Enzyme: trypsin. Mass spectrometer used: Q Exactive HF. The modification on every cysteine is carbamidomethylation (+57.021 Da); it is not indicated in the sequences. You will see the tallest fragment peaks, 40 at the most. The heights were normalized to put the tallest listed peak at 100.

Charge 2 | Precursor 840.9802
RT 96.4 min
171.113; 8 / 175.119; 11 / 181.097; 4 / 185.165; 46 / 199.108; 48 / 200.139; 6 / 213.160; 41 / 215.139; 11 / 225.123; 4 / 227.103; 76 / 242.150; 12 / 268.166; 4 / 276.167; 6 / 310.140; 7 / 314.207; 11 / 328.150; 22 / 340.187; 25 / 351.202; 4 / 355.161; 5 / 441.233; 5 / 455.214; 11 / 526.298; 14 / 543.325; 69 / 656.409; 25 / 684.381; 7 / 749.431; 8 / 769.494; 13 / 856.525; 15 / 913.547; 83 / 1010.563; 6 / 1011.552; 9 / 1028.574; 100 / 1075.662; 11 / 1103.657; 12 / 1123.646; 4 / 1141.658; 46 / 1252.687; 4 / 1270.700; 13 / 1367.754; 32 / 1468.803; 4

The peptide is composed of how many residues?
16 residues in total.

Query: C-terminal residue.
It is arginine (R).

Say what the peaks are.
175.12 (y1+ +R); 276.17 (y2+ +T); 543.33 (y5+ +PGI); 656.41 (y6+ +L); 769.49 (y7+ +I); 856.53 (y8+ +S); 913.55 (y9+ +G); 1028.57 (y10+ +N(deam)); 1141.66 (y11+ +L); 1270.70 (y12+ +E); 1367.75 (y13+ +P); 684.38 (y13++); 1468.80 (y14+ +T); 213.16 (b2+ +VI); 314.21 (b3+ +T); 526.30 (y5-NH3+); 1010.56 (y10-H2O+); 1011.55 (y10-NH3+); 1123.65 (y11-H2O+); 1252.69 (y12-H2O+); 185.17 (a2+); 171.11 (int GI); 181.10 (int TP-H2O); 199.11 (int TP); 215.14 (int IT); 227.10 (int PE); 268.17 (int LPG); 310.14 (int TPE-H2O); 328.15 (int TPE); 340.19 (int PEL); 441.23 (int ITPE); 455.21 (int PELN(deam))

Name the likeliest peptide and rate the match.
VITPELN(deam)GSILPGITR
ID confidence: very strong, 99%

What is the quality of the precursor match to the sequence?
Compared with the calculated m/z (840.9802), the error amounts to 0.0 ppm.

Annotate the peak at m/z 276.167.
Identity of m/z 276.167: y2+ - the last 2 residues (TR), charge 1+.

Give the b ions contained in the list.
b2 and b3.